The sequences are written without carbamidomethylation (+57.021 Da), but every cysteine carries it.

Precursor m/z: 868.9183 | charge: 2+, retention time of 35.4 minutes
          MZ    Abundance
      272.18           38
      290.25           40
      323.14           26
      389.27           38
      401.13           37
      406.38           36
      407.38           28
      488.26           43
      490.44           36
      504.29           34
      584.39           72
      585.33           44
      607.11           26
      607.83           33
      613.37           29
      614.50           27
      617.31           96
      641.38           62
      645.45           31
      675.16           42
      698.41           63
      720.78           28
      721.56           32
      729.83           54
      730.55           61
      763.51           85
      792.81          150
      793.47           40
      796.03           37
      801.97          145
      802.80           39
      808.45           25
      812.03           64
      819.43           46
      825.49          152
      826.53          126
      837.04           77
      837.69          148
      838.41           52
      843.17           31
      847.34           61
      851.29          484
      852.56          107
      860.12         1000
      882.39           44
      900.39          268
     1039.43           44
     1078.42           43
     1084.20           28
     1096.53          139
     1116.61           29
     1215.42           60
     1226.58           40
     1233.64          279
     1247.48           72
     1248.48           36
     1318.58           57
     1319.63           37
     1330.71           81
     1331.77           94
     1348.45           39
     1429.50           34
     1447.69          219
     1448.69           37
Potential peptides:
1. FLQDHGSDSFLAEHK(+6.02) - 99%
Mods: a heavy SILAC label on K15 | Formula: C71[13C]6H111N21O25 | Matched intensity: 55% | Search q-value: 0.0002 | Protein: Peptidyl-prolyl cis-trans isomerase FKBP3 (Fkbp3, Q62446) | Position in protein: 28-42 | Neutral mass: 1735.822 Da | Stretches of unproven order: F1-Q3, S7-D8, S9-L11
Annotation: y2-H2O at 272.18 | y2 at 290.25 | b3 at 389.27 | y4 at 490.44 | b4 at 504.29 | a5 at 613.37 | y11²⁺ at 617.31 | b5 at 641.38 | b6 at 698.41 | b14²⁺ at 792.81 | y7-H2O at 819.43 | y7 at 837.69 | precursor-H2O²⁺ at 860.12 | b8-H2O at 882.39 | b8 at 900.39 | y10 at 1096.53 | b10-H2O at 1116.61 | y11 at 1233.64 | b11 at 1247.48 | b11+i at 1248.48 | b12 at 1318.58 | b12+i at 1319.63 | y12-H2O at 1330.71 | b13 at 1447.69 | b13+i at 1448.69

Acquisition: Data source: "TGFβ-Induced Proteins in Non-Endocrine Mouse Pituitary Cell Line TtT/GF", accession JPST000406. The sample originates from Mus musculus. Sample conditions: strain: TtT/GF; material: cultured cells; silac mix: vehicle (light) and TGFβ (heavy); fraction: fraction 8. The enzyme used for digestion was trypsin. Measured on LTQ Orbitrap. MS2 resolution: low (0.5 m/z tolerance).